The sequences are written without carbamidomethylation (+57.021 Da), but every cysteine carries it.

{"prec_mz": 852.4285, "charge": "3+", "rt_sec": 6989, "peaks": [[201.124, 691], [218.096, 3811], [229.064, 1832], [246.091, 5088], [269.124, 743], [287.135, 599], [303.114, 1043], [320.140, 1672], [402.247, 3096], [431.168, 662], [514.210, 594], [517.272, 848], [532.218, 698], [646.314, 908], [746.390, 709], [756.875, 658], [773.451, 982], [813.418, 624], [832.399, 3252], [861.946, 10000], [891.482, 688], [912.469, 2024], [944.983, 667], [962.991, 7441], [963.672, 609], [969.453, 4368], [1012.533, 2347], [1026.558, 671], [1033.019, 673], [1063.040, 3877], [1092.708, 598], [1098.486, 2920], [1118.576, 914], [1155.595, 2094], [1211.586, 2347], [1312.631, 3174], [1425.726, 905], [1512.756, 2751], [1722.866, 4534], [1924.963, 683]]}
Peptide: NMGQTVTTPLSLTLEHWEDVQR
Confidence in the match: 0.99
Modifications: none
Chemical formula: C110H175N31O37S
Theoretical neutral mass: 2554.2486 Da
Precursor error: +5.9 ppm
Bond coverage: 18 of 21
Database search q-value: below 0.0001
Precursor neutral mass: 2554.264 Da
Order taken from the database: N1-M2, V20-R22
Peak assignments: internal-TV 201.124, a_2 218.096, b_2-NH3 229.064, b_2 246.091, internal-GQT-H2O 269.124, internal-GQT 287.135, b_3 303.114, y_3 402.247, b_4 431.168, b_5-H2O 514.210, y_4 517.272, b_5 532.218, y_5 646.314, y_12^2 756.875, y_13^2 813.418, y_6 832.399, y_14^2 861.946, y_15^2 912.469, y_16^2 962.991, y_7 969.453, y_17^2 1012.533, y_18^2 1063.040, y_8 1098.486, y_19-NH3^2 1118.576, y_20^2 1155.595, y_9 1211.586, y_10 1312.631, y_11 1425.726, y_12 1512.756, y_14 1722.866, y_16 1924.963

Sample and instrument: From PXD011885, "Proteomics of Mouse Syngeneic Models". The sample was obtained from Mus musculus. Lysis in 100 mM sodium carbonate; 20,000 g pellet as membrane fraction solubilised in RIPA; FASP digestion with trypsin/LysC; nano-LC C18 EASY-Spray column on Q Exactive, label-free (LFQ). Conditions of this sample: strain: RENCA; tumor type: renal cancer; extract: membrane-enriched fraction. Digestion protease: trypsin. Peptides were fragmented with HCD and the spectra were recorded on Q Exactive.